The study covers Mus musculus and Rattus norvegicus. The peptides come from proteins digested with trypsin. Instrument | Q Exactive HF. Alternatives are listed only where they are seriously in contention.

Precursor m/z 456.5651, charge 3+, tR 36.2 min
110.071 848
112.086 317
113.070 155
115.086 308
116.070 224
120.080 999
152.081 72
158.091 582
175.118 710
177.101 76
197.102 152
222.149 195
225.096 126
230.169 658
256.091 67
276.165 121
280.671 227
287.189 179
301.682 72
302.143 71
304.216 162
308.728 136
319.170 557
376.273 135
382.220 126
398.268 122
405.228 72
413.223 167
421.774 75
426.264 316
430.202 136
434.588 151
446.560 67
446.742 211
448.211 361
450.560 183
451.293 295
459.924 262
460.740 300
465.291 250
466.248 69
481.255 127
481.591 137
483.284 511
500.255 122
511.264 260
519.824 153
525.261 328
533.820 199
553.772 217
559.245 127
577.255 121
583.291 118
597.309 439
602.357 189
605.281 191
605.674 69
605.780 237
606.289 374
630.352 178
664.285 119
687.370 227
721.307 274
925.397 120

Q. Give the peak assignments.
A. y1+ +R 175.12; y3+ +GS 319.17; y4+ +E 448.21; y5+ +E 577.26; y6+ +S 664.29; y7+ +G 721.31; y9+ +GF 925.40; b1+ +(tmt)-G 287.19; b2++ +R 222.15; b7++ 460.74; b8++ +E 525.26; b9++ +G 553.77; y1-NH3+ 158.09; y3-NH3+ 302.14; y4-H2O+ 430.20; y5-H2O+ 559.25; b2-NH3+ 426.26; b3-NH3+ 483.28; b4-NH3+ 630.35; b5-NH3+ 687.37; parent-H2O+++ 450.56; imm. R-NH3 112.09; imm. F 120.08; cleaved tag 230.17

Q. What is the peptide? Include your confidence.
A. (tmt)-GRGFGSEEGSR
Reliability: firm

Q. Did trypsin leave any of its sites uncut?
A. 1 found, after R2.

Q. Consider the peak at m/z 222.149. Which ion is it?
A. That peak, m/z 222.149, is b2++: the first 2 residues (GR), charge 2+.

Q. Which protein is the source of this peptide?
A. RNA-binding protein 8A (Rbm8a, Q9CWZ3, Mus musculus), residues 37 to 47.

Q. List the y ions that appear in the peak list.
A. y1, y3, y4, y5, y6, y7 and y9.